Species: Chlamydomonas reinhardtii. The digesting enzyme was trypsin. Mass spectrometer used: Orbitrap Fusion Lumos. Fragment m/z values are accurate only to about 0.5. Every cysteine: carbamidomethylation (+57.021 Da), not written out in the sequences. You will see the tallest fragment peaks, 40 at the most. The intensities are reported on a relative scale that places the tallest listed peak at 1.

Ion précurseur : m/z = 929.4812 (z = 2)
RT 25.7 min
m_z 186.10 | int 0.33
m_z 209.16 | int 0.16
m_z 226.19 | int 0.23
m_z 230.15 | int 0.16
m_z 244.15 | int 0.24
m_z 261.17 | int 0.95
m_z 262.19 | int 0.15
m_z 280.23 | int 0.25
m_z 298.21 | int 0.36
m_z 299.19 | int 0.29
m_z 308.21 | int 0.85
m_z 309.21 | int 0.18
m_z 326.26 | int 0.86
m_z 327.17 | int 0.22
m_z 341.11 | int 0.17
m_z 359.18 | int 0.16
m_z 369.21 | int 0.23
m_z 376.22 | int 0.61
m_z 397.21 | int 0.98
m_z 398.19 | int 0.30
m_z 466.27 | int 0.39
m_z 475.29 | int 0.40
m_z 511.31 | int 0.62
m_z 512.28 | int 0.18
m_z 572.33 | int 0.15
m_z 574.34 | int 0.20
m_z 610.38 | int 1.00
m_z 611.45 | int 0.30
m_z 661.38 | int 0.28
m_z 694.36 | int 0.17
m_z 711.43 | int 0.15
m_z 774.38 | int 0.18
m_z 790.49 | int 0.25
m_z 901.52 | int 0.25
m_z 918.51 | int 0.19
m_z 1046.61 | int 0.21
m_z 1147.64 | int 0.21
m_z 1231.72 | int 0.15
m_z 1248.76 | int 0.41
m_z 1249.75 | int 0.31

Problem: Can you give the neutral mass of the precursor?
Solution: The value is 1856.948 Da, the product of (m/z − 1.00728) and 2.

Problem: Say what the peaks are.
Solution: 244.15 y2-NH3, 261.17 y2, 298.21 a3, 308.21 b3-H2O, 326.26 b3, 359.18 y3-NH3, 369.21 a4, 376.22 y3, 397.21 b4, 398.19 b4 isotope, 475.29 y4, 511.31 b5, 512.28 b5 isotope, 574.34 y5, 610.38 b6, 611.45 b6 isotope, 661.38 y6, 694.36 b7-NH3, 711.43 b7, 790.49 y7, 901.52 y8-NH3, 918.51 y8, 1046.61 y9, 1147.64 y10, 1231.72 y11-NH3, 1248.76 y11, 1249.75 y11 isotope

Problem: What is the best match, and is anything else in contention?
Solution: [-17.0265]-QTIANVTTKQESVVDNK (almost certain, 99%)

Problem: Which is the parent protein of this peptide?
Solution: Small ribosomal subunit protein uS3c (rps3, A0A218N8I0), residues 417 to 433.